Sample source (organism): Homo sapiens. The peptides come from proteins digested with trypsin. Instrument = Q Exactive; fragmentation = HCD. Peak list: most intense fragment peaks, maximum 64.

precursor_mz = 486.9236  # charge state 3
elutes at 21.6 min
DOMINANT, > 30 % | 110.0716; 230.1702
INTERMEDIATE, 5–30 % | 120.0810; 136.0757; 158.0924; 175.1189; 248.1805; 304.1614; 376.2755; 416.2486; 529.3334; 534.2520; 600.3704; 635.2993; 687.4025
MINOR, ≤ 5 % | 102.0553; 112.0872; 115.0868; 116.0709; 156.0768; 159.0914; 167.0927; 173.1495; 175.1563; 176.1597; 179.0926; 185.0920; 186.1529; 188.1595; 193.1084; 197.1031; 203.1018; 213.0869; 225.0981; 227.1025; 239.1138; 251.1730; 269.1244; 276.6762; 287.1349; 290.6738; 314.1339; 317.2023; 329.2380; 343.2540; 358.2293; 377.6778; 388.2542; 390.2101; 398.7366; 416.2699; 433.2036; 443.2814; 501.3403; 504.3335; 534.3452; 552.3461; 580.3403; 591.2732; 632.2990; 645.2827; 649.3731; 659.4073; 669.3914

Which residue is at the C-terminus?
That is arginine (R).

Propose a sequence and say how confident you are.
1) [+229.1629]-WIASHTTEER, probability 99%

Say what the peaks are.
102.0553 is immonium E | 110.0716 is immonium H | 112.0872 is immonium R-17 | 158.0924 is y1-17 | 159.0914 is immonium W | 175.1189 is y1 | 185.0920 is internal TT-18 | 197.1031 is internal SH-28 | 203.1018 is internal TT | 225.0981 is internal SH | 230.1702 is intact tag | 239.1138 is internal HT | 287.1349 is y2-17 | 304.1614 is y2 | 377.6778 is y6-18^2+ | 388.2542 is a1 | 416.2486 is b1 | 433.2036 is y3 | 501.3403 is a2 | 529.3334 is b2 | 534.2520 is y4 | 600.3704 is b3 | 635.2993 is y5 | 659.4073 is a4 | 669.3914 is b4-18 | 687.4025 is b4

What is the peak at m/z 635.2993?
The ion y5 accounts for m/z 635.2993: the last 5 residues (TTEER), charge 1+.

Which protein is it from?
Complement C4-A (C4A, P0C0L4), residues 1316 to 1325 (not unique: other genes encoding it, 1).

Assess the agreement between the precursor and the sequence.
The calculated value is m/z 486.9228, and the resulting error is +1.6 ppm.

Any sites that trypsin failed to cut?
There are none.